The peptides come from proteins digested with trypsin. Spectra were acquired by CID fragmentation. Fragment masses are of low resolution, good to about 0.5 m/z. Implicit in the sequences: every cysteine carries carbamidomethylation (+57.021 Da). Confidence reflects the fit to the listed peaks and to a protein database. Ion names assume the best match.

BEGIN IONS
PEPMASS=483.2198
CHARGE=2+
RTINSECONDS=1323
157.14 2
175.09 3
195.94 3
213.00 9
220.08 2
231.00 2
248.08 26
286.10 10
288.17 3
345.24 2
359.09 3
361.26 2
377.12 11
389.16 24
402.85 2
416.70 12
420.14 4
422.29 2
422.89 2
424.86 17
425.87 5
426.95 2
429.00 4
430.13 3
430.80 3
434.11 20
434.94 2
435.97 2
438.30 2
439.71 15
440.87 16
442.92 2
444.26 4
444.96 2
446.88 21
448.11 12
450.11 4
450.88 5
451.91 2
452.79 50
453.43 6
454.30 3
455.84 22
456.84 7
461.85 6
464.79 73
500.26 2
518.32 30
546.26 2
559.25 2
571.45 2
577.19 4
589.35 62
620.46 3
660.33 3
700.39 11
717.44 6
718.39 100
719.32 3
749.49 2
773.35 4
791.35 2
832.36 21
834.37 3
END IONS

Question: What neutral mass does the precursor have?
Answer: The m/z less the proton mass (1.00728), all multiplied by 2, is 964.425 Da.

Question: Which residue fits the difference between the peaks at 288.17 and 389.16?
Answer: For a gap of 100.99, the match is threonine (T), with residue mass 101.05.

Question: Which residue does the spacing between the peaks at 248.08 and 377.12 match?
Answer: That is a gap of 129.04, so it matches glutamate (E) (residue mass 129.04).

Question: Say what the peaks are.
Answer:
157.14 y1-H2O
175.09 y1
220.08 a2
248.08 b2
288.17 y2
359.09 b3-H2O
377.12 b3
389.16 y3
420.14 a4
439.71 y7²⁺
500.26 y4-H2O
518.32 y4
559.25 b5-H2O
577.19 b5
589.35 y5
660.33 b6-H2O
700.39 y6-H2O
718.39 y6
719.32 y6 13C
773.35 b7-H2O
791.35 b7

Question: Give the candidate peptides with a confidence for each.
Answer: SCEAETLR
Match confidence: 99%
Lower-ranked matches: n/a

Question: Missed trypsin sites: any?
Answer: No, none.